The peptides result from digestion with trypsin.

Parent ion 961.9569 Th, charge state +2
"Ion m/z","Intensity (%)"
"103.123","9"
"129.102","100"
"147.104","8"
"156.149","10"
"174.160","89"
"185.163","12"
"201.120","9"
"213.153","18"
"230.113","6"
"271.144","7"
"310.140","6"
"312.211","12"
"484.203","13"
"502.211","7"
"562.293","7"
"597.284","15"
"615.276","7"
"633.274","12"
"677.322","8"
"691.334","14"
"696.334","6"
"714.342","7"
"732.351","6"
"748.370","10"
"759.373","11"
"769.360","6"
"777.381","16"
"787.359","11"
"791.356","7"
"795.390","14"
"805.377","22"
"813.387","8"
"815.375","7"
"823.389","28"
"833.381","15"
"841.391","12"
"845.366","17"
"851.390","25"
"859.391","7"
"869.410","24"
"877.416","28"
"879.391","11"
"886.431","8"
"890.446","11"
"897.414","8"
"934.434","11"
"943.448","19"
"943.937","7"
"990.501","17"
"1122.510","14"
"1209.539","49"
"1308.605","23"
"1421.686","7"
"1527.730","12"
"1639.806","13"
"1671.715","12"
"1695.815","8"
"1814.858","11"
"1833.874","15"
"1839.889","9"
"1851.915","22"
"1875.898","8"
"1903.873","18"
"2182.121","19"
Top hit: DLDGTLVSSTDAADQTWK
P(correct): 90%
Modifications: none; Elemental formula: C81H127N21O33; Calculated monoisotopic mass: 1921.8905 Da; Backbone bonds with an ion: 8 of 17; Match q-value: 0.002; Neutral mass: 1921.899 Da; Specificity: one end was not made by the enzyme
Peak identities: y1-H2O = 129.102, a2 = 201.120, b5-H2O = 484.203, b5 = 502.211, y4 = 562.293, b6-H2O = 597.284, y5 = 677.322, y6 = 748.370, y8 = 934.434, y10 = 1122.510, y11 = 1209.539, y12 = 1308.605, y13 = 1421.686